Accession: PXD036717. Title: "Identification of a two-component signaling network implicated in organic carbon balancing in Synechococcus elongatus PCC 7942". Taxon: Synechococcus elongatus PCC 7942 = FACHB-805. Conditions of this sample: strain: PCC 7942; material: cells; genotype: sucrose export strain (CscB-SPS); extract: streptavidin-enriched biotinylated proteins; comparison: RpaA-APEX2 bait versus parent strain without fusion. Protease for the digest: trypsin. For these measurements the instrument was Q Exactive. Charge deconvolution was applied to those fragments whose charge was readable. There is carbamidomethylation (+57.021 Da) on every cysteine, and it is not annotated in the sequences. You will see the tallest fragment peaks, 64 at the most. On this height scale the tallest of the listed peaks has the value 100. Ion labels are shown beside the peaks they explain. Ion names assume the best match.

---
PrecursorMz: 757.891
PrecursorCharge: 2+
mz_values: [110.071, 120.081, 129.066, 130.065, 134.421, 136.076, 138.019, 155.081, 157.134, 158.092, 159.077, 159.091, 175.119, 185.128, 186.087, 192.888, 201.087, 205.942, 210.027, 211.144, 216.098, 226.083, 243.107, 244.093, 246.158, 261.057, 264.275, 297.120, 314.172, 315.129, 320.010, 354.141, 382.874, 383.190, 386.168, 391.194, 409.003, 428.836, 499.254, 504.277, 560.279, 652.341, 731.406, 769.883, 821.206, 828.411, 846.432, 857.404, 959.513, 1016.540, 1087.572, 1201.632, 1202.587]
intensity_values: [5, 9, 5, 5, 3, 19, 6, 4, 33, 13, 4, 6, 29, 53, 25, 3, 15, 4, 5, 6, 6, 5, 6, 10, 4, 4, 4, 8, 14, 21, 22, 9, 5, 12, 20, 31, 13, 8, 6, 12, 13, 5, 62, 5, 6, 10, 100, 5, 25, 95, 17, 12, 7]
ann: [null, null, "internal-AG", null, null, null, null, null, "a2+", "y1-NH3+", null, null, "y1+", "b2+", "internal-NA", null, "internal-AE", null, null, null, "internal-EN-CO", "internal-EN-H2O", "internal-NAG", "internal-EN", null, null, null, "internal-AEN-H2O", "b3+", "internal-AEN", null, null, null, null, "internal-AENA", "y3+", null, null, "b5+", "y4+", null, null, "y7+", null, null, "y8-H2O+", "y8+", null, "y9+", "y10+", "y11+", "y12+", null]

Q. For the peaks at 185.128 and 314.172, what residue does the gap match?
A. The step is 129.044; glutamate (E) has residue mass 129.043 and matches it.

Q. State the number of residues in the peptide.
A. 15 residues in total.

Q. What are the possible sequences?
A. IAENAGLN(+0.98)GAVISER
Probability: 99%

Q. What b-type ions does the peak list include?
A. b2, b3 and b5.

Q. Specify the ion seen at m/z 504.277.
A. mz=504.277; ion=y4+; description=the last 4 residues (ISER), charge 1+

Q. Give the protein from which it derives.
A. Chaperonin GroEL (groEL, P22879), residues 454 to 468 (not unique: other genes encoding it, 1).